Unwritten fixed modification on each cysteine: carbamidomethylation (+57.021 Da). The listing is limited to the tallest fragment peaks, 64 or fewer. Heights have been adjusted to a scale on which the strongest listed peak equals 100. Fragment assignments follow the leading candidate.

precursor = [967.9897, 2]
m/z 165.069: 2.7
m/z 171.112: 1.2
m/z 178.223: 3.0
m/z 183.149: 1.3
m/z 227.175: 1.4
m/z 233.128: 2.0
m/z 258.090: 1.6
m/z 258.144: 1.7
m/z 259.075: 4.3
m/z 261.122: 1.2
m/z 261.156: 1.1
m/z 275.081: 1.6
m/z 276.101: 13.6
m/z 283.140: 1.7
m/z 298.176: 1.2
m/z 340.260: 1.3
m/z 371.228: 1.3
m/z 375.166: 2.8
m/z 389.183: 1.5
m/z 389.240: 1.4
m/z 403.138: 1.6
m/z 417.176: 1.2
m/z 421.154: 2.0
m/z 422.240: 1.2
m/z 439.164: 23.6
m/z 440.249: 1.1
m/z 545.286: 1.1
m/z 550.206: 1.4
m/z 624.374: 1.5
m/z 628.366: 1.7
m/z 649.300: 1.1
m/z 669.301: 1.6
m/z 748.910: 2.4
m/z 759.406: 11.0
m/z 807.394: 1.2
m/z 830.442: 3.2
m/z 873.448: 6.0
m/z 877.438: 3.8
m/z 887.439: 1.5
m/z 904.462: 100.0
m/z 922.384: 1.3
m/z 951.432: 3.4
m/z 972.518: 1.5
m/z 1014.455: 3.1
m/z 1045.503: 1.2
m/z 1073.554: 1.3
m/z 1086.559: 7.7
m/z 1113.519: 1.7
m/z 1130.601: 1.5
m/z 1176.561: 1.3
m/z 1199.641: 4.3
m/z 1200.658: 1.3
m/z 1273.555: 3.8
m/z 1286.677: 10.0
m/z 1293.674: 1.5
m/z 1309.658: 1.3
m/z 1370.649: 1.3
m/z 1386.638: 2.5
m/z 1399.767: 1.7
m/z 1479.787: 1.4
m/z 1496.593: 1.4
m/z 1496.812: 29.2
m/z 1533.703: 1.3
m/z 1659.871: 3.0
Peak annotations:
y3: 389.24
y6: 759.41
y7: 873.45
y8: 972.52
y9: 1086.56
y10: 1199.64
y11: 1286.68
y12: 1399.77
y13: 1496.81
y13^2: 748.91
y14: 1659.87
y14^2: 830.44
b2: 276.10
b3: 439.16
b5: 649.30
b10: 1176.56
y3-18: 371.23
y13-17: 1479.79
b2-18: 258.09
b2-17: 259.08
b3-64: 375.17
b3-18: 421.15
b9-17: 1045.50
internal YP-28: 233.13
internal YP: 261.12
internal PIS: 298.18
internal QYP: 389.18
internal PISINV: 624.37
Possible sequences:
1) M[+15.9949]QYPISINVNPCIELK (confidence 99%)
PTMs: oxidation on M1
Elemental formula: C85H139N21O26S2
Monoisotopic mass: 1933.9642 Da
Mass error: +0.4 ppm
Backbone bonds with an ion: 10 of 15
From protein: Lymphocyte antigen 96 (LY96, Q9Y6Y9)
Position in protein: 40-55
Species: Homo sapiens
Precursor neutral mass: 1933.965 Da

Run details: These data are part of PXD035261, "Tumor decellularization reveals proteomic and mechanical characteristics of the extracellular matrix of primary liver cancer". Organism: Homo sapiens. enzyme=trypsin. Fragment spectra were generated by HCD and measured on Orbitrap Fusion Lumos.